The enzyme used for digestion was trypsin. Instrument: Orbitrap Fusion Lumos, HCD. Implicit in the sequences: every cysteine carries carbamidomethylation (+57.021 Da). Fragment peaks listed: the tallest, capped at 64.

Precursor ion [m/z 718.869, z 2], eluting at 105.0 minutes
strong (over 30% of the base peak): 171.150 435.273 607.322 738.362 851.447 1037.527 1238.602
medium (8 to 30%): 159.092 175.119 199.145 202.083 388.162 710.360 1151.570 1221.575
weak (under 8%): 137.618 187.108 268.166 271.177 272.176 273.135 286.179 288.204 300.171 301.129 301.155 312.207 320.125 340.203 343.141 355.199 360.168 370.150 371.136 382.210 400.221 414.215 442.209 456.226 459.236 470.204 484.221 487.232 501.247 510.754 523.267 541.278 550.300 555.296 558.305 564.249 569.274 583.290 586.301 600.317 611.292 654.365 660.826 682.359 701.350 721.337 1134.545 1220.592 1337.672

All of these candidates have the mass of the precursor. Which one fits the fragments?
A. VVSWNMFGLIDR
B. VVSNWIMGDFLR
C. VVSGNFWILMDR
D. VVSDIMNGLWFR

B, that is, VVSNWIMGDFLR. How many b and y ions match? 8 for A, 15 for B, 6 for C and 6 for D.

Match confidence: 99%
Peak identities:
y1 175.119
y2 288.204
y3 435.273
y4 550.300
y5 607.322
y6 738.362
y7 851.447
y8 1037.527
y9 1151.570
y10 1238.602
y11 1337.672
b2 199.145
b3 286.179
b4 400.221
b5 586.301
y2-NH3 271.177
y6-NH3 721.337
y8-NH3 2+ 510.754
y9-NH3 1134.545
y10-H2O 1220.592
y10-NH3 1221.575
y10-NH3 2+ 611.292
y11-NH3 2+ 660.826
b3-H2O 268.166
b4-H2O 382.210
b5-NH3 569.274
b6-NH3 682.359
a2 171.150
a5 558.305
p-NH3 2+ 710.360
VS internal 187.108
SN internal 202.083
WI-CO internal 272.176
NW-CO internal 273.135
WI internal 300.171
NW internal 301.129
GDF internal 320.125
SNW-H2O internal 370.150
SNW internal 388.162
NWI internal 414.215
VSNW internal 487.232
SNWI internal 501.247
immonium W 159.092